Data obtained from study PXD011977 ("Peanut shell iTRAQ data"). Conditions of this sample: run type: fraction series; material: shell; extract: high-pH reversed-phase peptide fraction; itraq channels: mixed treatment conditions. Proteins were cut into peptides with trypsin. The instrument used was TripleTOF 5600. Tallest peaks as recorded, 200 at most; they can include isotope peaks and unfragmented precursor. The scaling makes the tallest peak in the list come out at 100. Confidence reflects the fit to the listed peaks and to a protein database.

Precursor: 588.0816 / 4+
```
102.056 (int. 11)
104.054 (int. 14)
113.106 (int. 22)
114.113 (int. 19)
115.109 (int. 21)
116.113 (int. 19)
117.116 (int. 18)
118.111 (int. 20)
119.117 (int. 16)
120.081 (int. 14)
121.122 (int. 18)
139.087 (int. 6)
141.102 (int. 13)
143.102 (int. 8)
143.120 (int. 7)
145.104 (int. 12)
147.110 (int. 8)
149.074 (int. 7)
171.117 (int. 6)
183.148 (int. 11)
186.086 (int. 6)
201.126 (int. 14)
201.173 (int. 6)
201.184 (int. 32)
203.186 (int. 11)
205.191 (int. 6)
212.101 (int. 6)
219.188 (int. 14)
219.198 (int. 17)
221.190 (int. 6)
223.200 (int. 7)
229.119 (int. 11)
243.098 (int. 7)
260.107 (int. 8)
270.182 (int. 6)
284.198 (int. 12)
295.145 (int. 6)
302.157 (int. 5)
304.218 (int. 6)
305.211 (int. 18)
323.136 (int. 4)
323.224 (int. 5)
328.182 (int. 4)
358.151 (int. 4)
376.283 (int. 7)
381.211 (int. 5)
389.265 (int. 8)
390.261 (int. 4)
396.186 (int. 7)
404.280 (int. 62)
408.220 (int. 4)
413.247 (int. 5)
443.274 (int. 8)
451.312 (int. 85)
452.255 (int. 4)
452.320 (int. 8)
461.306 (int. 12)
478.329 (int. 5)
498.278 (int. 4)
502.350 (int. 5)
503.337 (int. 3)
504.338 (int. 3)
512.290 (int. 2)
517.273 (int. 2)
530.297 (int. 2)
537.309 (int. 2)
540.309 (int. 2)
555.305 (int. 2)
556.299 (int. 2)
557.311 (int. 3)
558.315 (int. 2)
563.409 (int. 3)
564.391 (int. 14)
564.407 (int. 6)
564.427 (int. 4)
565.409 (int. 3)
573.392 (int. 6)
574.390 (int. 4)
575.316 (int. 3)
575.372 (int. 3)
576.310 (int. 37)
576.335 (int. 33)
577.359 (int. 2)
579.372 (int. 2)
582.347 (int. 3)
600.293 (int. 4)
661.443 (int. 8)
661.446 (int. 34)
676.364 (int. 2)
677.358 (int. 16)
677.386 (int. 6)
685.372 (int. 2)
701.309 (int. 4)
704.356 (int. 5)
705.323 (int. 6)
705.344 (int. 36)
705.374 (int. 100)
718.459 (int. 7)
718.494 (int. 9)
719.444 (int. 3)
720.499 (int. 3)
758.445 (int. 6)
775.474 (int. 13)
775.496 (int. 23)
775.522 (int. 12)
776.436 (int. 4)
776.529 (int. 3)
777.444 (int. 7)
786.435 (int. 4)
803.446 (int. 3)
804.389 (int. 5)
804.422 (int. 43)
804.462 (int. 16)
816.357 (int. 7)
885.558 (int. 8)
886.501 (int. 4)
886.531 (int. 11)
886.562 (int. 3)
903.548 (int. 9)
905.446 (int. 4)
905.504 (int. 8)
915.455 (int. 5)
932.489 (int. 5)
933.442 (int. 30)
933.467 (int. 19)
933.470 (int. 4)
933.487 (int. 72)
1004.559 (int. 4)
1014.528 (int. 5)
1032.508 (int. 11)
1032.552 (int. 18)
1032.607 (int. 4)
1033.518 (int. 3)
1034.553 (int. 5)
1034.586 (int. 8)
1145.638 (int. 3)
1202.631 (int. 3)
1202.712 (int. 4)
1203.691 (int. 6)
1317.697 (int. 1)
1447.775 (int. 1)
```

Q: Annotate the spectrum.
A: 451.312 (y1); 564.407 (y2); 661.446 (y3); 775.496 (y5); 903.548 (y6); 1034.586 (y7); 404.280 (b1); 461.306 (b2); 576.335 (b3); 705.374 (b4); 933.487 (b6); 1032.552 (b7); 1145.638 (b8); 886.531 (y6-NH3); 786.435 (b5-H2O); 915.455 (b6-H2O); 1014.528 (b7-H2O); 376.283 (a1); 1004.559 (a7); 212.101 (internal GGP); 270.182 (internal VLG); 284.198 (internal LGL); 102.056 (immonium E); 104.054 (immonium M); 305.211 (whole tag); 113.106 (reporter); 114.113 (reporter); 115.109 (reporter); 116.113 (reporter); 117.116 (reporter); 118.111 (reporter); 119.117 (reporter); 121.122 (reporter); 452.320 (y1 isotope); 565.409 (y2 isotope)

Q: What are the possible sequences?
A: (+304.21)-VGDEVEVLGLMQGGPLK(+304.21)
Assignment confidence: near certain